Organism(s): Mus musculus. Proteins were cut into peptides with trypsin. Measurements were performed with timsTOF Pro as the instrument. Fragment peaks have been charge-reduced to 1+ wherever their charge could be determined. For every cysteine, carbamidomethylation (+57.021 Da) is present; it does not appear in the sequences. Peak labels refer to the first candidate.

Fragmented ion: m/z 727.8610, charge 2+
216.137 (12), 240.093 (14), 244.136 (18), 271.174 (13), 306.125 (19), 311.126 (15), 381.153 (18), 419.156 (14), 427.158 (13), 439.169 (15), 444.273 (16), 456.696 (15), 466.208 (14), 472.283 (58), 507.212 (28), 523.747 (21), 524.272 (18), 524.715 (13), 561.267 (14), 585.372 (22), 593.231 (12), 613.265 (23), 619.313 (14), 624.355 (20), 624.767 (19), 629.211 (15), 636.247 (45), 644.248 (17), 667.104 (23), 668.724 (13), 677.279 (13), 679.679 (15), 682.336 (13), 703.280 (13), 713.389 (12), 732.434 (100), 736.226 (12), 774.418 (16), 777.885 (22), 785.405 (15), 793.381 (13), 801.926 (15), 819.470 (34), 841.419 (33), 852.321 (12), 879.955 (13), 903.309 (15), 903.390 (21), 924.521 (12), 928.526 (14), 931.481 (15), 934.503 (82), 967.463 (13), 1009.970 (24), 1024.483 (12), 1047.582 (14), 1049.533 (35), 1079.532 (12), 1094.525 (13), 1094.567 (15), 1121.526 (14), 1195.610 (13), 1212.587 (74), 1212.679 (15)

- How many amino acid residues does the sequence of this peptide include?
  12 residues.

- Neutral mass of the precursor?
  Result 1453.707 Da; calc: (m/z − 1.00728) × 2.

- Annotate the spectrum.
  472.283 y4; 585.372 y5; 732.434 y6; 819.470 y7; 934.503 y8; 1049.533 y9; 1212.587 y10; 636.247 b5; 1121.526 b9-H2O; 561.267 b9-H2O 2+

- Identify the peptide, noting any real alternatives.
    EIYDDSFIRPVT, probability 99%

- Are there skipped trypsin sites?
  No site was missed.

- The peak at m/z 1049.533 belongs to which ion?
  The peak at m/z 1049.533 comes from y9, that is, the last 9 residues (DDSFIRPVT), charge 1+.